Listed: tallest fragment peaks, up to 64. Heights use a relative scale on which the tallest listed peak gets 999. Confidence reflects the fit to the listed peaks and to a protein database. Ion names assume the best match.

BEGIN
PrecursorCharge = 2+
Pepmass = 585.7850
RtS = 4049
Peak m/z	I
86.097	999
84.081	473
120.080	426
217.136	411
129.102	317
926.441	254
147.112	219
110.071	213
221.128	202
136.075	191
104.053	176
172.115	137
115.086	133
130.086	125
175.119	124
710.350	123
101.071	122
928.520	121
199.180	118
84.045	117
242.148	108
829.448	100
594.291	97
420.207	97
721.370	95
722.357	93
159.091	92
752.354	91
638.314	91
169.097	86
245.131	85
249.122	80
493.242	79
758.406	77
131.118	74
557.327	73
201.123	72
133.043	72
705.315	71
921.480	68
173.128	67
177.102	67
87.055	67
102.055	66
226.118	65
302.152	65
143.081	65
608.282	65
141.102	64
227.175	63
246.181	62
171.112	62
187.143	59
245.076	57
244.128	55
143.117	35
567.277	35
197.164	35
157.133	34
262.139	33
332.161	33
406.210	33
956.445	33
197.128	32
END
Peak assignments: y1 +K = 147.112 | y2 +V = 246.181 | y3 +C[Carbamidomethyl] = 406.210 | y4 +S = 493.242 | y5 +T = 594.291 | y8 +GFQ = 926.441 | b2 +ML = 245.131 | b3 +G = 302.152 | y1-H2O = 129.102 | y1-NH3 = 130.086 | y6-NH3 = 705.315 | a2 = 217.136 | LG-CO internal = 143.117 | LG internal = 171.112 | imm Q-NH3 = 84.045 | imm K-NH3 = 84.081 | imm L/I = 86.097 | imm Q = 101.071 | imm M = 104.053 | imm F = 120.080 | imm C(cam) = 133.043
Match: MLGFQTSC[Carbamidomethyl]VK [99%]
Mods: carbamidomethylation on C8; Formula: C50H83N13O15S2; Calculated mass: 1169.5573 Da; Cleavages seen: 7 of 9; Protein match: Uncharacterized protein (MEDL_52390, A0A8S3U9A4); Position in protein: 239-248; Order not fixed by the main ion series: M1-L2, F4-Q5

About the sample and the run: Sample from Mytilus edulis. Recorded for this sample: material: digestive gland mitochondria; extract: phosphoprotein enrichment; treatment: normoxic control. Digestion was done with trypsin. Mass spectrometer used: Q Exactive.